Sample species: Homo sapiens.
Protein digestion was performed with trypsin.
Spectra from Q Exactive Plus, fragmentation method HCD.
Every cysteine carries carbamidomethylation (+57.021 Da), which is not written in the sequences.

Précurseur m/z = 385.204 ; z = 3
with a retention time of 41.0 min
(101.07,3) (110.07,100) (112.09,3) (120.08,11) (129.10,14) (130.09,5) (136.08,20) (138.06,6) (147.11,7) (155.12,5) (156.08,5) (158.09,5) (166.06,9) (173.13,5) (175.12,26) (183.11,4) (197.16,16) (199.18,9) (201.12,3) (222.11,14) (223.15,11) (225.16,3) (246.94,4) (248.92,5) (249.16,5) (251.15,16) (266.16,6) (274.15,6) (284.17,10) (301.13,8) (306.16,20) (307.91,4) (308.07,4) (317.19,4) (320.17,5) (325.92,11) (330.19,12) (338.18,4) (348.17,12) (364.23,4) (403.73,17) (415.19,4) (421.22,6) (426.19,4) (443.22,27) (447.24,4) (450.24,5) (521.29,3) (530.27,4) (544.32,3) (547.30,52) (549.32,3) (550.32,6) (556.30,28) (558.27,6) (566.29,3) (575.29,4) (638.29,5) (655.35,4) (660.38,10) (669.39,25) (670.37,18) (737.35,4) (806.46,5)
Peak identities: y1 +R = 175.12 | y2 +M = 306.16 | y3 +H = 443.22 | y3²⁺ = 222.11 | y4 +I = 556.30 | y5 +L = 669.39 | y6²⁺ +H = 403.73 | y1-NH3 = 158.09 | y3-NH3 = 426.19 | b4-CH4SO = 421.22 | int SI-CO = 173.13 | int SI-H2O = 183.11 | int SI = 201.12 | int IH-CO = 223.15 | int IH = 251.15 | int SIH-H2O = 320.17 | int SIH = 338.18 | int IHL = 364.23 | imm H = 110.07 | imm R-NH3 = 112.09
Candidate: M(ox)SIHLIHMR
ID confidence: high, 99%
PTMs: oxidation on M1 | Calculated monoisotopic mass: 1152.5896 Da | Matched intensity: 49% | Cleavages seen: 6 of 8 | Precursor neutral mass: 1152.590 Da | Residues the ladder does not order: M1-I3